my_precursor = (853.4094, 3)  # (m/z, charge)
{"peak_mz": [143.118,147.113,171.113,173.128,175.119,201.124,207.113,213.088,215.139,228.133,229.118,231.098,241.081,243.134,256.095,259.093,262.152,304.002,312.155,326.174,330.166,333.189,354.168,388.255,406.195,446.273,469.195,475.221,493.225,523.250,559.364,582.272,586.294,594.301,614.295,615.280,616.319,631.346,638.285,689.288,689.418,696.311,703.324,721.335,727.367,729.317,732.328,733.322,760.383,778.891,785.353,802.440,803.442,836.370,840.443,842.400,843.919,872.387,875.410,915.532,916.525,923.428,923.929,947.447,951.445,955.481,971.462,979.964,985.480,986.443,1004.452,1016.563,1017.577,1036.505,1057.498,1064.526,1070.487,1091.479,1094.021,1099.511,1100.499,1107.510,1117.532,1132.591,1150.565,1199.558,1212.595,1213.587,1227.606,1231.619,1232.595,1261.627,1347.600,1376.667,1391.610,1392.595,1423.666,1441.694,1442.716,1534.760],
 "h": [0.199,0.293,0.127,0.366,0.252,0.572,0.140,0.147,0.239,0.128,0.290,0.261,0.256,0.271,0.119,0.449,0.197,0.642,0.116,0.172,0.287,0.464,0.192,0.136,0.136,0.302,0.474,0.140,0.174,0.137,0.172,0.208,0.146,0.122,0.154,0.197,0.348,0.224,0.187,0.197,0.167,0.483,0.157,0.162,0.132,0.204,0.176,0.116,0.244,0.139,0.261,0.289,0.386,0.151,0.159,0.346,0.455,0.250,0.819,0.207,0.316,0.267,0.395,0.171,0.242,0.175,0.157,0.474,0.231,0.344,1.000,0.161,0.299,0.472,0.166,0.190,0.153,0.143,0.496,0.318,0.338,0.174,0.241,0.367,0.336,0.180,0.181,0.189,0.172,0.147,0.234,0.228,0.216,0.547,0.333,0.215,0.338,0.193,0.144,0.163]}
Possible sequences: {"EEIDLLNRDLDDIEDENEQLK": "confident, 99%"}
PTMs: none; Theoretical neutral mass: 2557.2031 Da; Precursor error: +1.3 ppm; Matched intensity: 37%; Cleavages seen: 13 of 20; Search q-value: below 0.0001; Protein: Pro-apoptotic WT1 regulator (PAWR, A0AAA9SBK0); Residues: 309-329; Taxon: Bos taurus; Precursor neutral mass: 2557.206 Da
Fragment ions:
  147.113 y1
  388.255 y3
  631.346 y5
  760.383 y6
  875.410 y7
  1004.452 y8
  1117.532 y9
  1347.600 y11
  923.428 y15(2+)
  979.964 y16(2+)
  1036.505 y17(2+)
  1094.021 y18(2+)
  1150.565 y19(2+)
  259.093 b2
  1441.694 b12
  721.335 b12(2+)
  842.400 b14(2+)
  986.443 y8-18
  1099.511 y9-18
  1100.499 y9-17
  971.462 y16-17(2+)
  241.081 b2-18
  354.168 b3-18
  469.195 b4-18
  582.272 b5-18
  1423.666 b12-18
  231.098 a2
  923.929 y15(2+)+i
Apparently also in the isolation window: GLGTDEDTLNEILASR, charge 2, m/z 852.42; its peaks: b2 171.113, y1 175.119, b3 228.133, y2 262.152, y3 333.189, y4 446.273, y7 802.440

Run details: The biological source of the sample is Bos taurus. Recorded for this sample: material: testes parenchyma. Protease for the digest: trypsin. MS/MS on Q Exactive, fragmentation by HCD.